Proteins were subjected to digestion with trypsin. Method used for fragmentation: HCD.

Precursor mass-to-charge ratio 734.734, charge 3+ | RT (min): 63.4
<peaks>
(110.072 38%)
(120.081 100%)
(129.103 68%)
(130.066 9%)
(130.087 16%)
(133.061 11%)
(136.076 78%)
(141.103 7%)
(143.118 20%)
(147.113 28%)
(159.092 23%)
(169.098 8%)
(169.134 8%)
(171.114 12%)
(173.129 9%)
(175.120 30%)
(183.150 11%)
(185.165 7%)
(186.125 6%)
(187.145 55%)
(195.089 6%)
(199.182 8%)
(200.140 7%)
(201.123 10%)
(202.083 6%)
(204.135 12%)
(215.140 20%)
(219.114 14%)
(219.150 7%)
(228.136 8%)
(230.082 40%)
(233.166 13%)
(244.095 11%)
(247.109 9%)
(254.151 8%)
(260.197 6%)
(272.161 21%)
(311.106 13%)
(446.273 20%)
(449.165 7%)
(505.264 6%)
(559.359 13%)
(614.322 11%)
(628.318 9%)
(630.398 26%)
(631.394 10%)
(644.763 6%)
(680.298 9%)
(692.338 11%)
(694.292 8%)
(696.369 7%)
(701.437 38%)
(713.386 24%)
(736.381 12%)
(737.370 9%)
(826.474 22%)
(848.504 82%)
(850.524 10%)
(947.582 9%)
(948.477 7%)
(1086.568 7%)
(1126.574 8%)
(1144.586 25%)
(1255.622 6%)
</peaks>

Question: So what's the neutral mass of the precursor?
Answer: 2201.180 Da, obtained as 3 × (m/z − 1.00728).

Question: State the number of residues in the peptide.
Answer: Its length is 20 residues.

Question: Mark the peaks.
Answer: y1 +R at 175.120, y4 +GTL at 446.273, y5 +L at 559.359, y6 +A at 630.398, y7 +A at 701.437, y8 +F at 848.504, y9 +V at 947.582, b5 at 614.322, b6 +V at 713.386, b7 +I at 826.474, b11 at 1255.622, b11^2 at 628.318, y3-18^2 at 186.125, b6-17 at 696.369, b9-18^2 at 505.264, int. LGT-18 at 254.151, int. LGT at 272.161, immonium F at 120.081

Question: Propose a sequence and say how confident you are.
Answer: KDEQLVISNNNVFAALGTLR - very strong, 99%

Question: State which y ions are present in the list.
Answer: y1, y4, y5, y6, y7, y8 and y9.

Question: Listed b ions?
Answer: b5, b6, b7 and b11.

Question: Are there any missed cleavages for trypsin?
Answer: It contains 1, located after K1.

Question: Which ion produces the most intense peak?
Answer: For m/z 120.081, the assignment is immonium F: the immonium ion of phenylalanine.